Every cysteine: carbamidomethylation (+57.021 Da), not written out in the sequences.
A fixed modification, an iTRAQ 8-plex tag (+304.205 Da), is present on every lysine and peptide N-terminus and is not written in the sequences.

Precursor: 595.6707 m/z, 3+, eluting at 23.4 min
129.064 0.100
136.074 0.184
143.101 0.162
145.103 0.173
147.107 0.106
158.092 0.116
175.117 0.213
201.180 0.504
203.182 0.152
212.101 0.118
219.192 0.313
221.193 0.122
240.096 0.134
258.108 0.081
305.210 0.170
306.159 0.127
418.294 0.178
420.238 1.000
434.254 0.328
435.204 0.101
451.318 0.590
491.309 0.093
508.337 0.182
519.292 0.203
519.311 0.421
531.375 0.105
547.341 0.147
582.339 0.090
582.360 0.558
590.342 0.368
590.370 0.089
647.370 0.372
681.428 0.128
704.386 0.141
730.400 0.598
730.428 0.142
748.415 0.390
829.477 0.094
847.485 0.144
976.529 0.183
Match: DVAGTVEQVMK, 99%
Modified residues: only the fixed ones
Monoisotopic mass: 1783.9963 Da
Mass error: -3.4 ppm
Bond coverage: 10 of 10
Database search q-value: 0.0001
Measured neutral mass: 1783.990 Da
What each peak is: 240.096: internal EQ-H2O; 258.108: internal EQ; 420.238: b1; 451.318: y1; 491.309: a2; 519.311: b2; 582.360: y2; 590.342: b3; 647.370: b4; 681.428: y3; 730.400: b5-H2O; 748.415: b5; 829.477: b6-H2O; 847.485: b6; 976.529: b7

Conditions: The biological material was derived from Arachis hypogaea. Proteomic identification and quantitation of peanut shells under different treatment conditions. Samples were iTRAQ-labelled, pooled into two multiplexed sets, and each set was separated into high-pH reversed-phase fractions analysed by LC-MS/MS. Conditions of this sample: run type: fraction series; material: shell; extract: high-pH reversed-phase peptide fraction; itraq channels: mixed treatment conditions. The digest was prepared with trypsin. Acquisition instrument: TripleTOF 5600.